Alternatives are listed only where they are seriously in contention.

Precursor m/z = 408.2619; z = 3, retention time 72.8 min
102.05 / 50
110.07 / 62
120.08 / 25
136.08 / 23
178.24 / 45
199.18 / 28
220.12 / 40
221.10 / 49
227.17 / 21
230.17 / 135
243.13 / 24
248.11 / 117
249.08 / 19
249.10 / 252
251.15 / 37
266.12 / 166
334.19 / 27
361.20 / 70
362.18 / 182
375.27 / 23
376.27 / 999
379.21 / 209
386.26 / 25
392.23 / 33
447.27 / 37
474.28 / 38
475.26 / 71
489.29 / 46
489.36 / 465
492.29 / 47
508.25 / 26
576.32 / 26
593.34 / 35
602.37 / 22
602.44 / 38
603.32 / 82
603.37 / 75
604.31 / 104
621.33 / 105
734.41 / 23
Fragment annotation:
m/z 110.07: imm(H)
m/z 199.18: II-CO internal
m/z 227.17: II internal
m/z 230.17: tag ion
m/z 334.19: b3
m/z 376.27: y1
m/z 489.36: y2
m/z 593.34: a6
m/z 602.44: y3
m/z 603.32: b6-H2O
m/z 621.33: b6
m/z 734.41: b7
Assignment: VHPVSTIIK[+229.1629], 0.98
Mass error: -0.8 ppm
Intensity explained: 52%
Backbone bonds with an ion: 4 of 8
Protein: L-lactate dehydrogenase (LDHAL6B, A0ABI7XEU3)
Location: 319-327
Organism: Felis catus
Measured neutral mass: 1221.764 Da
Order not shown by the fragments: V1-P3, V4-T6

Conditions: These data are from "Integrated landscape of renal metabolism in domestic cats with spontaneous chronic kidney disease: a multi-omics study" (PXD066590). Material from Felis catus was analysed. Experimental condition: material: kidney cortex. Enzymatic digestion was performed using trypsin. The peptides were measured on Orbitrap Fusion Lumos.